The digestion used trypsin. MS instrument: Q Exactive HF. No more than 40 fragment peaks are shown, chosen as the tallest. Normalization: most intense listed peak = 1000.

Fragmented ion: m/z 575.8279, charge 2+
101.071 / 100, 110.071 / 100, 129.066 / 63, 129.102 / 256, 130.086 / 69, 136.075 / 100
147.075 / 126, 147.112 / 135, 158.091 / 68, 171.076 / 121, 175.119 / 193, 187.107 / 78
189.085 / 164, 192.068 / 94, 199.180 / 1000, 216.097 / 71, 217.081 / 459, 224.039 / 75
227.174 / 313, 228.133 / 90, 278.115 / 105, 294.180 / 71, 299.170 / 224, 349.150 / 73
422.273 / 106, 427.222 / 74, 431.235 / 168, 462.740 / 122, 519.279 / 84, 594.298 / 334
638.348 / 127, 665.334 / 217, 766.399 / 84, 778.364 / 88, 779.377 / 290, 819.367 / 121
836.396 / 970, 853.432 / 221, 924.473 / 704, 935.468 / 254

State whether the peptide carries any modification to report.
No, there is none to report.

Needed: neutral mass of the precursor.
M = (m/z − 1.00728) × 2 = 1149.641 Da.

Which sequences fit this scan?
LIASQTDKFK
How sure: very high, 99%
Other possibilities: none

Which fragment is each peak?
immonium Q 101.071
y1-H2O 129.102
y1-NH3 130.086
y1 147.112
a2 199.180
b2 227.174
y2 294.180
y3 422.273
y7++ 427.222
y8++ 462.740
y9++ 519.279
y5 638.348
y6 766.399
y7 853.432
y8 924.473
Likely also present: TDVGNAYNAAR/2 at m/z 576.28, with y1 175.119, b2 217.081, y4 431.235, y5 594.298, y6 665.334, y7 779.377, y8 836.396, y9 935.468